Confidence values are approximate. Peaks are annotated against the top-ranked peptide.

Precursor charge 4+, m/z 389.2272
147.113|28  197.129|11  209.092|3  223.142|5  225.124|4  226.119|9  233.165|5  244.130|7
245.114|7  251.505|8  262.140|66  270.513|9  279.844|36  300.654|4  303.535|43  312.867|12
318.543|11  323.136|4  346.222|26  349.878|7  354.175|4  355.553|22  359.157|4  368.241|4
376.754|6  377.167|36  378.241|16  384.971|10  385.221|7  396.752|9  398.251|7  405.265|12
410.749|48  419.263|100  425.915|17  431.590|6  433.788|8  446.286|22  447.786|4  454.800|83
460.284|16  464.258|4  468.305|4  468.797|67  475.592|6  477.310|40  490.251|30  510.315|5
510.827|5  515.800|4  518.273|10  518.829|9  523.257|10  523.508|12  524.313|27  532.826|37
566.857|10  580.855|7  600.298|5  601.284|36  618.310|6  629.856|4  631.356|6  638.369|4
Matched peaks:
147.113	y1
223.142	b5^3
244.130	y2-H2O
245.114	y2-NH3
262.140	y2
279.844	b7^3
300.654	y5-H2O^2
312.867	b8^3
355.553	b9^3
359.157	y3-H2O
377.167	y3
384.971	prec-NH3^4
385.221	prec-NH3^4 isotope
410.749	b7-NH3^2
419.263	b7^2
431.590	b11^3
460.284	b8-NH3^2
468.797	b8^2
490.251	y4
524.313	b9-NH3^2
532.826	b9^2
580.855	b10-NH3^2
600.298	y5-H2O
601.284	y5-NH3
618.310	y5
638.369	b11-NH3^2
What it could be: {"RRRPTLGVQLDDK": "99%"}
Calculated monoisotopic mass: 1552.8798 Da
Share of listed intensity explained: 58%
Bond coverage: 7 of 12
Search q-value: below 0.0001
Observed mass: 1552.880 Da

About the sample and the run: Species listed for the study: Homo sapiens and Mus musculus. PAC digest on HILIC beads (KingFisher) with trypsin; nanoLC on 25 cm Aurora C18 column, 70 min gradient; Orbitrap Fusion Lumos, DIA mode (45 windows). Sample conditions: genotype: JMJD5 catalytically dead mutant. Digest: trypsin. Acquisition details: instrument Orbitrap Fusion Lumos, fragmentation HCD.